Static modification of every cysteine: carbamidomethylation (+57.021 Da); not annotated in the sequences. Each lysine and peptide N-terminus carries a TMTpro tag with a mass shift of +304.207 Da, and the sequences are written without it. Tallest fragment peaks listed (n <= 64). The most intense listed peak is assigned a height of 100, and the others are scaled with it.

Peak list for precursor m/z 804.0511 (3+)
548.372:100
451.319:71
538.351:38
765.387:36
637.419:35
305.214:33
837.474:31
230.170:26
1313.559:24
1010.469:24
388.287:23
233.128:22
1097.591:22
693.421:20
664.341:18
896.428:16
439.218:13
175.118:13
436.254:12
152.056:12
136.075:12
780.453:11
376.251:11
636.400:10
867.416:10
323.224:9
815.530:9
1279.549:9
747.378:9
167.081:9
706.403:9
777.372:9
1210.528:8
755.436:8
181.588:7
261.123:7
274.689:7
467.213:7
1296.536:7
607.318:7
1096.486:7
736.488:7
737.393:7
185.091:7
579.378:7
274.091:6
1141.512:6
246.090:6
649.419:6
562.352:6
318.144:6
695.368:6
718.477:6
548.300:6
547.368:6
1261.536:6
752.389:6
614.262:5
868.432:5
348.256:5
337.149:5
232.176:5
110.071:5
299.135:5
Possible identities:
1. MGGGGTMNMGDPYGSGGQK: 0.99
Modifications: only the fixed ones; Elemental formula: C87[13C]14H162N24[15N]4O33S3; Monoisotopic mass: 2409.1372 Da; Backbone bonds with an ion: 14 of 18; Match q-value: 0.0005; Source protein: Splicing factor, proline- and glutamine-rich (Sfpq, Q8VIJ6); Organism: Mus musculus; Neutral mass: 2409.131 Da; Order not shown by the fragments: G10-D11, P12-Y13
Fragment assignments: 451.319 is y1+ +K | 579.378 is y2+ +Q | 636.400 is y3+ +G | 693.421 is y4+ +G | 780.453 is y5+ +S | 837.474 is y6+ +G | 1097.591 is y8+ +PY | 436.254 is b1+ +M | 607.318 is b4+ +GGG | 664.341 is b5+ +G | 765.387 is b6+ +T | 896.428 is b7+ +M | 1010.469 is b8+ +N | 1141.512 is b9+ +M | 1313.559 is b11+ +GD | 562.352 is y2-NH3+ | 747.378 is b6-H2O+ | 1296.536 is b11-NH3+ | 737.393 is a6+ | 868.432 is a7+ | 318.144 is PYG internal | 136.075 is Imm-Y | 305.214 is whole tag

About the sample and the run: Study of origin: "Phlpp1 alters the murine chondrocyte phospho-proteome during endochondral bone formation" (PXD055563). The sample material stems from Mus musculus. Sample details: material: chondrocytes; extract: phosphopeptide enriched (Fe-NTA); fraction: 08. Digestion: trypsin. These spectra were measured on Orbitrap Fusion Lumos.